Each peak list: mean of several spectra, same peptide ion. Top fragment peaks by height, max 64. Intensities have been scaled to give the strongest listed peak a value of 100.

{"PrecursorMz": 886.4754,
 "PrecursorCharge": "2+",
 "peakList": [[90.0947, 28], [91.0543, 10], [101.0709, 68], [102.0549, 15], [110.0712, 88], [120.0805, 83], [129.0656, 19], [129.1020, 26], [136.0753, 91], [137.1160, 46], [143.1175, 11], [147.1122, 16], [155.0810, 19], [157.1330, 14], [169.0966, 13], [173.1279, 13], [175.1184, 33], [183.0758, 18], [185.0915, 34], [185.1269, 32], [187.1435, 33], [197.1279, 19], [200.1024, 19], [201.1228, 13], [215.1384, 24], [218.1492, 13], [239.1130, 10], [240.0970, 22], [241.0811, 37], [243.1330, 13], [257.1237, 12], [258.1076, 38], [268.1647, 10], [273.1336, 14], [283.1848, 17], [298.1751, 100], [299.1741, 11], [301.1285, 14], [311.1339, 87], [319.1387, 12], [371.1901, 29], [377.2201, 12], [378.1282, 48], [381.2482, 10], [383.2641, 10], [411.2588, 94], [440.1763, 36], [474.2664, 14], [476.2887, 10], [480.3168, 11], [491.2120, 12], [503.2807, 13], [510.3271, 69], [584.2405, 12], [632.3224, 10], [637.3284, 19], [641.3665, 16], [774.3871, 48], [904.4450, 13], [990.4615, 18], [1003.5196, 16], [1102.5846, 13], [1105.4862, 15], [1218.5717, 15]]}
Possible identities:
- TLQQLN[Deamidated]ASIAVEGLDAK, probability 0.90
Modified residues: deamidation on N6
Chemical formula: C76H130N20O28
Bond coverage: 5 of 16
From protein: Glycine betaine-binding protein YehZ (yehZ, P33362)
Organism: Escherichia coli
Peak identities:
- imm Q, 101.0709
- imm E, 102.0549
- y1-H2O, 129.1020
- y1, 147.1122
- a2, 187.1435
- b2-H2O, 197.1279
- y2-NH3, 201.1228
- b2, 215.1384
- y2, 218.1492
- y5, 503.2807
- y6, 632.3224

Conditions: The sample analysed here came from Escherichia coli. Acquired with HCD fragmentation.